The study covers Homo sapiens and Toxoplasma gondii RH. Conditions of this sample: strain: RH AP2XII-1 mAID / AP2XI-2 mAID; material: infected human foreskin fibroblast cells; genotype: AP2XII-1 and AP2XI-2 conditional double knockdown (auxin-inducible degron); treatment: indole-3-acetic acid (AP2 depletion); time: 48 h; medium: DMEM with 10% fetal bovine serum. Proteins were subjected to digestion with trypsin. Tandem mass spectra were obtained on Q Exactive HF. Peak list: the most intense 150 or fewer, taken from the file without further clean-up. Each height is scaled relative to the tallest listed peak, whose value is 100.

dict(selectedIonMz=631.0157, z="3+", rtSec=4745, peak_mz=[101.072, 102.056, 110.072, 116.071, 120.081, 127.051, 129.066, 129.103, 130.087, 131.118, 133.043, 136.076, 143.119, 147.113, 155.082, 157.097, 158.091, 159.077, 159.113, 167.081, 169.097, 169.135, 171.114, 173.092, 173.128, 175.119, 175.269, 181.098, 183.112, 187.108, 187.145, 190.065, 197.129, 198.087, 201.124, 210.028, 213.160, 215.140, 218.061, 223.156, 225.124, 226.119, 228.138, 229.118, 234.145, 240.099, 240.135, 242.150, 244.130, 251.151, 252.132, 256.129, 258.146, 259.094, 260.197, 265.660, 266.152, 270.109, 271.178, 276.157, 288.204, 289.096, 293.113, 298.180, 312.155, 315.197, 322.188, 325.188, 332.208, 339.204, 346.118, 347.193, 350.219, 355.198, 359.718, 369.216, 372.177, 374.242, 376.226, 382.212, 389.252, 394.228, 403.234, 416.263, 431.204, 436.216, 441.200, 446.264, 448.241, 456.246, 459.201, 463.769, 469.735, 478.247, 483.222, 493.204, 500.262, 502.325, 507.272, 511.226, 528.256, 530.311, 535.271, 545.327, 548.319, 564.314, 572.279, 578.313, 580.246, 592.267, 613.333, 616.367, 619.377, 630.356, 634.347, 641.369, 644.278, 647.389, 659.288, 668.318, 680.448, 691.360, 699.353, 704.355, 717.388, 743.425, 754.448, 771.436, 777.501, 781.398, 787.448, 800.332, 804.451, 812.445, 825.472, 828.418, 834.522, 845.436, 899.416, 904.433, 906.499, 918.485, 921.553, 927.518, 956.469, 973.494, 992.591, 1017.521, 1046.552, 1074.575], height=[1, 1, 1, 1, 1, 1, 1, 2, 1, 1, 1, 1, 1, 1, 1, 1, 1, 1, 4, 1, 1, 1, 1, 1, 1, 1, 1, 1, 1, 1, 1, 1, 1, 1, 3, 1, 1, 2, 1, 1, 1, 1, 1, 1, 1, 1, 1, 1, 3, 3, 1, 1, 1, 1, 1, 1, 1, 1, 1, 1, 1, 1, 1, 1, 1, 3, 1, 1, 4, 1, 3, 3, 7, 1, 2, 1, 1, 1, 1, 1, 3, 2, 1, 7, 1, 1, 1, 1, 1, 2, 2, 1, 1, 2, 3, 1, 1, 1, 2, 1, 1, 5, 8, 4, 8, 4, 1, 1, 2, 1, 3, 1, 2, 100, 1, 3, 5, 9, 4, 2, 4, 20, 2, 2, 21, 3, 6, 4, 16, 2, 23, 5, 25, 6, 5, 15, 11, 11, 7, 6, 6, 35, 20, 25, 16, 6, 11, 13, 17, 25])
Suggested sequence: HLVPTVASLQQSPSVAEK (very high)
Modifications: none
Elemental formula: C83H139N23O27
Calculated mass: 1890.0211 Da
Share of listed intensity explained: 25%
Bond coverage: 13 of 17
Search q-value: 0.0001
From protein: Importin-alpha re-exporter, putative (BN1205_056990, A0A125YW03)
Location: 152-169
Peak annotations: 101.07 is imm Q, 102.06 is imm E, 110.07 is imm H, 129.10 is y1-H2O, 130.09 is y1-NH3, 147.11 is y1, 223.16 is a2, 251.15 is b2, 258.15 is y2-H2O, 265.66 is b5-H2O++, 276.16 is y2, 315.20 is b6-H2O++, 332.21 is b3-H2O, 347.19 is y3, 350.22 is b3, 355.20 is internal-PSVA, 359.72 is b7++, 369.22 is internal-PTVA, 394.23 is b8-H2O++, 403.23 is b8++, 446.26 is y4, 456.25 is internal-PTVAS, 478.25 is y9-H2O++, 530.31 is b5-H2O, 548.32 is b5, 578.31 is y11-H2O++, 647.39 is b6, 717.39 is y7, 787.45 is b8-H2O, 812.45 is y16-NH3++, 828.42 is y8-NH3, 845.44 is y8, 956.47 is y9-NH3, 973.49 is y9
Another precursor seems to contribute: GC[Carbamidomethyl]QLLGVSVDSK (2+), giving 218.06 is b2, 234.15 is y2, 346.12 is b3, 448.24 is y4, 459.20 is b4, 535.27 is y5, 634.35 is y6, 691.36 is y7, 804.45 is y8